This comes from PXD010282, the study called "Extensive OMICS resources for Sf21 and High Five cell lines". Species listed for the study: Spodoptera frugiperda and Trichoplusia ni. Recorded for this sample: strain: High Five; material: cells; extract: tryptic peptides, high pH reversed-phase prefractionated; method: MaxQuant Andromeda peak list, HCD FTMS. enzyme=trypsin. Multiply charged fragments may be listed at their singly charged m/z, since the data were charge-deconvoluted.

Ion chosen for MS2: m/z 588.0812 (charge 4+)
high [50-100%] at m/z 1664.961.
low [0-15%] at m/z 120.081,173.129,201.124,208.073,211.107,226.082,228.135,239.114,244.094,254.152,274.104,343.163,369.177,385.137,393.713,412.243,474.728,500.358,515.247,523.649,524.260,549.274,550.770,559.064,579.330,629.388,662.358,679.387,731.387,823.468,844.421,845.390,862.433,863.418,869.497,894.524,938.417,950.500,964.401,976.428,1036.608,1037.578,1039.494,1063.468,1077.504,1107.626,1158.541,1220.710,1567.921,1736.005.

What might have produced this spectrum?
VQDASLAPPLHLAAAAGHEVLLR (prob. 99%)

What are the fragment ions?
[(173.129, "internal-SL-28"), (201.124, "internal-SL"), (211.107, "b2-17"), (228.135, "b2"), (244.094, "internal-QD"), (274.104, "internal-DAS"), (343.163, "b3"), (412.243, "y7^2"), (500.358, "y4"), (579.330, "y17^3"), (629.388, "y5"), (679.387, "y13^2"), (823.468, "y7"), (862.433, "b9-17"), (894.524, "y8"), (1036.608, "y10"), (1107.626, "y11"), (1220.710, "y12"), (1567.921, "y15"), (1664.961, "y16"), (1736.005, "y17")]

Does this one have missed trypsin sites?
Missed sites: 0.